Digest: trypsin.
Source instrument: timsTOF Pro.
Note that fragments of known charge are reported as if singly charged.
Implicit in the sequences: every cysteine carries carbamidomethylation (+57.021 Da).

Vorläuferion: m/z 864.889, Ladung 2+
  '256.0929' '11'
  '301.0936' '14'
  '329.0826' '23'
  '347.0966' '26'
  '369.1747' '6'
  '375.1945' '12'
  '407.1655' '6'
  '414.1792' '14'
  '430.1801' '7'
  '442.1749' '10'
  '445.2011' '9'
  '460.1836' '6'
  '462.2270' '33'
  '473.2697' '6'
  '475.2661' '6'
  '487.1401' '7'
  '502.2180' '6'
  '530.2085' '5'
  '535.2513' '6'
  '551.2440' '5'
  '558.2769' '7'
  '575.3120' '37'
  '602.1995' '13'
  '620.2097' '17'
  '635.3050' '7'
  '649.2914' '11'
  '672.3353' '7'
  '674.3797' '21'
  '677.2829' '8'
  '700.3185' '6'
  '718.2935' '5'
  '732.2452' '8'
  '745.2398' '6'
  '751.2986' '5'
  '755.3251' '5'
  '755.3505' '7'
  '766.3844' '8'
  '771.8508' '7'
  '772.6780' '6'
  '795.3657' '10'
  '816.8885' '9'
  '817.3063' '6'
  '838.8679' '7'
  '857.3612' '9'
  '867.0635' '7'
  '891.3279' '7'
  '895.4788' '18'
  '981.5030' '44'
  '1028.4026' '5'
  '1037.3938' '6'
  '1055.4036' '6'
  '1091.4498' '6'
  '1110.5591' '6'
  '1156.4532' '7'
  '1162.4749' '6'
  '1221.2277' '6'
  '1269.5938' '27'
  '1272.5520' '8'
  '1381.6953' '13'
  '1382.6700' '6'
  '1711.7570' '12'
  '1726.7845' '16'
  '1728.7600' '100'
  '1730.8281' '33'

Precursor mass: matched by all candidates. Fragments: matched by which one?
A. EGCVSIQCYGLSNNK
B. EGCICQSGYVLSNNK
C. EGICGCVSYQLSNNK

The answer is B, EGCICQSGYVLSNNK. The b and y ion matches total 6 for A, 13 for B and 7 for C.

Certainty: almost certain, 99%
Peak labels: 375.1945 y3+ | 462.2270 y4+ | 575.3120 y5+ | 674.3797 y6+ | 981.5030 y9+ | 1269.5938 y11+ | 635.3050 y11++ | 1382.6700 y12+ | 771.8508 y13++ | 347.0966 b3+ | 460.1836 b4+ | 620.2097 b5+ | 1055.4036 b9+ | 445.2011 y4-NH3+ | 558.2769 y5-NH3+ | 442.1749 b4-H2O+ | 602.1995 b5-H2O+ | 817.3063 b7-H2O+ | 1037.3938 b9-H2O+ | 1728.7600 parent+